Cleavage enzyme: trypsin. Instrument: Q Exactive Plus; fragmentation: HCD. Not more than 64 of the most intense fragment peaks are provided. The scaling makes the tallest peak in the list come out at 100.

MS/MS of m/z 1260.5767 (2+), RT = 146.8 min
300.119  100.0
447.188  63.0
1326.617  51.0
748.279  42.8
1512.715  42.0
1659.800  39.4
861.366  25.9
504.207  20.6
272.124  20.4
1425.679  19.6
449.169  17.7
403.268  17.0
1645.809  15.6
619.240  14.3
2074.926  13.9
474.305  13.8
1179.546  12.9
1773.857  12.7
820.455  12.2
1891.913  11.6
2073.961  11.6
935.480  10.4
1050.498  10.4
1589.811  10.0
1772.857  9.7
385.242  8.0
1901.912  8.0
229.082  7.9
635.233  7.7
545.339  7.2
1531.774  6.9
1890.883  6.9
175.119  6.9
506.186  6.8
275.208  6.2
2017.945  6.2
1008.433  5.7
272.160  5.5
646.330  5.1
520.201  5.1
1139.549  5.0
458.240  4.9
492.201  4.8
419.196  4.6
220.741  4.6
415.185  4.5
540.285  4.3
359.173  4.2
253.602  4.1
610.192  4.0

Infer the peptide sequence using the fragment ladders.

The precursor appears at m/z 1260.5767 with charge 2+; its neutral mass is 2519.139 Da.

y ladder (C-terminus first), start = water + proton (19.018):
y2 275.208: +256.190 = possibly K + K
y ion 403.268: +128.060 = a gap, perhaps Q, or A + G
y ion 474.305: +71.037 = A
y ion 545.339: +71.034 = A
y ion 820.455: +275.116 = a gap, perhaps F + Q, or K + M(+15.99)
y ion 935.480: +115.025 = D
y ion 1050.498: +115.018 = D
y ion 1179.546: +129.048 = E
y ion 1326.617: +147.071 = F
y ion 1425.679: +99.062 = V
y ion 1512.715: +87.036 = S
y ion 1659.800: +147.085 = F
y ion 1901.912: +242.112 = a gap, perhaps E + L/I, or N + Q
y ion 2073.961: +172.049 = a gap, perhaps D + G
From the final y ion to the whole peptide (MH+): 446.19 = an unread stretch

The b ladder begins at 1.007 (a proton) and is read from the N-terminus:
b2 229.082: +228.075 = a gap, perhaps M + P, or N + N
b3 300.119: +71.037 = A
b4 447.188: +147.069 = F
b5 504.207: +57.019 = G
b6 619.240: +115.033 = D
b7 748.279: +129.039 = E
b8 861.366: +113.087 = L/I
b9 1008.433: +147.067 = F

These steps get as far as <gap 228.075>AFGDELFSVFEDD<gap 275.116>AA<gap 128.060><gap 256.190>, leaving the gaps open. L = Leu or Ile.

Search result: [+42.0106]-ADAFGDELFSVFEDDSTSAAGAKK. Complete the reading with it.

Gap 228.075 -> [+42.0106]-AD (228.075)
Gap 275.116 -> STS (275.112)
Gap 128.060 -> GA (128.059)
Gap 256.190 -> KK (256.190)
Calculated mass 2519.134 Da; observed 2519.139 Da.

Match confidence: very strong
What each peak is:
- 300.119: b3
- 447.188: b4
- 1326.617: y13
- 748.279: b7
- 1512.715: y15
- 1659.800: y16
- 861.366: b8
- 504.207: b5
- 272.124: a3
- 1425.679: y14
- 449.169: int. FGDE
- 403.268: y4
- 619.240: b6
- 474.305: y5
- 1179.546: y12
- 1773.857: y17 isotope
- 820.455: y9
- 2073.961: y20
- 935.480: y10
- 1050.498: y11
- 1772.857: y17
- 1901.912: y18
- 229.082: b2
- 545.339: y6
- 275.208: y2
- 1008.433: b9
- 419.196: a4
- 415.185: int. GDEL